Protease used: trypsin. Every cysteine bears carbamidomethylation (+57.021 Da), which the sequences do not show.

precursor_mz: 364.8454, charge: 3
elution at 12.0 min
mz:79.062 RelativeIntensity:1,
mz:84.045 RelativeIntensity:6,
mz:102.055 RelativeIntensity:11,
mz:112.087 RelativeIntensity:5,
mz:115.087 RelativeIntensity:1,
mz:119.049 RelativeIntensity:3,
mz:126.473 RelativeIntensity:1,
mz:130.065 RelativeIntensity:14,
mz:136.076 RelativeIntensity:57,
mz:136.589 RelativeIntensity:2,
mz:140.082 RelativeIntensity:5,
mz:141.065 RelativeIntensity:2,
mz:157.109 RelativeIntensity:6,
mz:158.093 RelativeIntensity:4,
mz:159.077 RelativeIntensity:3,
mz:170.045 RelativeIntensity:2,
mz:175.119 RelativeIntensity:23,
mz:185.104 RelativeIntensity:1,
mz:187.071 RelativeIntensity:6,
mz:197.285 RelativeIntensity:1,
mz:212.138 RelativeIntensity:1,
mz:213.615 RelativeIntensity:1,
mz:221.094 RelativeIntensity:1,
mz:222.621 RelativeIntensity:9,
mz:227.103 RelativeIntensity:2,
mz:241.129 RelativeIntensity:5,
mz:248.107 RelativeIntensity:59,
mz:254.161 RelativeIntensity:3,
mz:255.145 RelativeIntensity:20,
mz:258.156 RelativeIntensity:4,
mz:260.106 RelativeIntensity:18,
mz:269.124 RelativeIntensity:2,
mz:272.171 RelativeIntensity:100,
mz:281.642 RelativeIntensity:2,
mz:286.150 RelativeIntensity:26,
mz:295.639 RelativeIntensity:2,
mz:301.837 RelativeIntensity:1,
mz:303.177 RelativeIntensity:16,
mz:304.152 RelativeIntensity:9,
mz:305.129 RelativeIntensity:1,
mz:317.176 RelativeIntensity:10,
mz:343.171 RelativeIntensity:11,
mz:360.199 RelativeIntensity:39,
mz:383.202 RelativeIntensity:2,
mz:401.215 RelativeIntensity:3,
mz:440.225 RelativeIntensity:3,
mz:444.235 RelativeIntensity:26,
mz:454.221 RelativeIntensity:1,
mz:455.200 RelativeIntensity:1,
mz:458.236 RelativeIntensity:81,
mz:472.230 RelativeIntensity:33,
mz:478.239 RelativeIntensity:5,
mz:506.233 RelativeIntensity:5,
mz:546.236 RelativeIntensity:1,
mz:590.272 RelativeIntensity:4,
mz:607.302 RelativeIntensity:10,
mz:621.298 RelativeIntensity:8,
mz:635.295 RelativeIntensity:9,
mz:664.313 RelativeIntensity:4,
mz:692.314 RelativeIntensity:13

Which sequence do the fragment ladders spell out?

The precursor's neutral mass is 1091.514 Da, given m/z 364.8454 and charge 3+.

y ions, from the C-terminus, starting at water plus a proton (19.018):
y1 175.119: +156.101 = R
y2 272.171: +97.052 = P
y3 401.215: +129.044 = E
y4 458.236: +57.021 = G
y5 621.298: +163.062 = Y
From the last y ion to the intact peptide (MH+): 471.22 = residues not identified by this step

b series, reading in from the N-terminus, initial value a proton (1.007):
b2 286.150: +285.143 = a gap consistent with E + R, or V + W
b3 472.230: +186.080 = W
b4 635.295: +163.065 = Y
b5 692.314: +57.019 = G
Spacing between the final b ion and MH+ minus water: 382.20 = residues not identified by this step

These singly charged ions give only part of the sequence: [285.143]WYGEPR.

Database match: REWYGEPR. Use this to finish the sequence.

285.143 = RE (calculated 285.144)
Peptide mass: 1091.515 Da (calculated).

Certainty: near certain
Identified fragments: y2 (272.17), y4 (458.24), imm. Y (136.08), b3 (472.23), a3 (444.24), b2 (286.15), y1 (175.12), y2-NH3 (255.15), b5 (692.31), imm. E (102.06), a4 (607.30), b4 (635.30), y5 (621.30), int(GE) (187.07), y1-H2O (157.11), imm. E-H2O (84.05), imm. R-NH3 (112.09), a2 (258.16), y1-NH3 (158.09), y4-H2O (440.23), int(GE-CO) (159.08), y3 (401.22), y2-H2O (254.16), y3-H2O (383.20), b2-NH3 (269.12), int(EP) (227.10), y2^2+ (136.59), b3-NH3 (455.20), b3-H2O (454.22), int(YG) (221.09)